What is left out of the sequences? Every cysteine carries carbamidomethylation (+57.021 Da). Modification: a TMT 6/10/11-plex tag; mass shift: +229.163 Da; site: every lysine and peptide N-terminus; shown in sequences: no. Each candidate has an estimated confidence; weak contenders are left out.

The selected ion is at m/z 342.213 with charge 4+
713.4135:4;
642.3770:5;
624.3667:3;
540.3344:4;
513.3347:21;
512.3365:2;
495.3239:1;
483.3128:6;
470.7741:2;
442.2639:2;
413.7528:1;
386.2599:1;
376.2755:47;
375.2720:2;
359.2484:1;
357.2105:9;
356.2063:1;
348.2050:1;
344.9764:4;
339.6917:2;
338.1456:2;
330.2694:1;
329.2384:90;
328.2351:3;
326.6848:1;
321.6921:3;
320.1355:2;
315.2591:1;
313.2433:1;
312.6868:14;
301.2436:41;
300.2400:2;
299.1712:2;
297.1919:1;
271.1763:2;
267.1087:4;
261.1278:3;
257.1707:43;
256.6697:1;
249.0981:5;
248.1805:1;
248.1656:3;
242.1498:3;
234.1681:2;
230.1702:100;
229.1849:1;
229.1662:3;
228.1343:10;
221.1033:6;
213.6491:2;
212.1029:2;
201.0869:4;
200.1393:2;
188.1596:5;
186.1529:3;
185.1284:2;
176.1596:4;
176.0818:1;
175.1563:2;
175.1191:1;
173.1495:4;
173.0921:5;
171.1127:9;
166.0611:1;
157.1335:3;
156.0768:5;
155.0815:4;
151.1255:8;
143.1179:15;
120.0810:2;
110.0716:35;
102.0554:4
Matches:
- VPGGLAEHK (99%)
Modifications: only the fixed ones
Molecular formula: C56[13C]8H106N14[15N]2O16
Intensity explained: 86%
Cleavages seen: 8 of 8
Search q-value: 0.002
Protein: Decorin (DCN, P07585)
Protein's organism: Homo sapiens
Measured neutral mass: 1364.823 Da
Fragment matches:
* 376.2755 = y1 +K
* 513.3347 = y2 +H
* 257.1707 = y2^2
* 642.3770 = y3 +E
* 321.6921 = y3^2
* 713.4135 = y4 +A
* 357.2105 = y4^2
* 413.7528 = y5^2 +L
* 442.2639 = y6^2 +G
* 470.7741 = y7^2 +G
* 329.2384 = b1 +V
* 483.3128 = b3 +PG
* 540.3344 = b4 +G
* 359.2484 = y1-NH3
* 495.3239 = y2-H2O
* 624.3667 = y3-H2O
* 312.6868 = y3-H2O^2
* 348.2050 = y4-H2O^2
* 301.2436 = a1
* 512.3365 = a4
* 143.1179 = GL-CO internal
* 155.0815 = PG internal
* 157.1335 = LA-CO internal
* 171.1127 = GL internal
* 173.0921 = AE-CO internal
* 185.1284 = LA internal
* 201.0869 = AE internal
* 212.1029 = PGG internal
* 228.1343 = GGL internal
* 242.1498 = GLA internal
* 249.0981 = EH-H2O internal
* 267.1087 = EH internal
* 299.1712 = GGLA internal
* 320.1355 = AEH-H2O internal
* 338.1456 = AEH internal
* 102.0554 = imm. E
* 110.0716 = imm. H
* 230.1702 = cleaved tag

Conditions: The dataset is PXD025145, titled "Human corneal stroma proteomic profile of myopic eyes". Sample from Homo sapiens. Proteins were digested with trypsin. Setup: Q Exactive, HCD.